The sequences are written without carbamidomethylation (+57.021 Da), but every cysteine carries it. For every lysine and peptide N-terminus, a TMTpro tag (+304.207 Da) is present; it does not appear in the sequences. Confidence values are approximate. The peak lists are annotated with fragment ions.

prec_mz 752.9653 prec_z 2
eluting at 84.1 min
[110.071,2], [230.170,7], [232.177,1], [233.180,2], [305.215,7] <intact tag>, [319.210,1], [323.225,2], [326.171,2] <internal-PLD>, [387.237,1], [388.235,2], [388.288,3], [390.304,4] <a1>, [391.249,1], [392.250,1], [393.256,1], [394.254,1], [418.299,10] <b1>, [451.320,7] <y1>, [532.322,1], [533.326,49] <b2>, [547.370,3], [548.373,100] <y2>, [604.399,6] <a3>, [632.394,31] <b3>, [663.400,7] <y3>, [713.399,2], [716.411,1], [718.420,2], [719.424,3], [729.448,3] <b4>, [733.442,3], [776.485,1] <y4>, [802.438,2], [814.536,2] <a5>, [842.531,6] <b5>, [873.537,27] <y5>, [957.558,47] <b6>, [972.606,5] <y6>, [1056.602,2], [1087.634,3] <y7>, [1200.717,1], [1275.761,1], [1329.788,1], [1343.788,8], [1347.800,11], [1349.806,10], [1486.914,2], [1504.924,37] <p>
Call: LDVPLDPK
P(correct): 0.99
Modified residues: only the fixed ones
Chemical formula: C57[13C]14H119N11[15N]4O19
Theoretical neutral mass: 1503.9158 Da
Precursor mass error: +0.2 ppm
Matched intensity: 82%
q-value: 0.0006
Observed mass: 1503.916 Da
Peptide ends: one end was not made by the enzyme

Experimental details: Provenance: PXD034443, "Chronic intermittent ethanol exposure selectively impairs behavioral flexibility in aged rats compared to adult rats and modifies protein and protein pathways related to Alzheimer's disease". Taxon: Rattus norvegicus. Recorded for this sample: material: hippocampus; time: young adult (8 weeks old at start); tmt mix: ethanol gavage and water gavage rats; fraction: 3. Digested with trypsin. Which instrument? Q Exactive HF.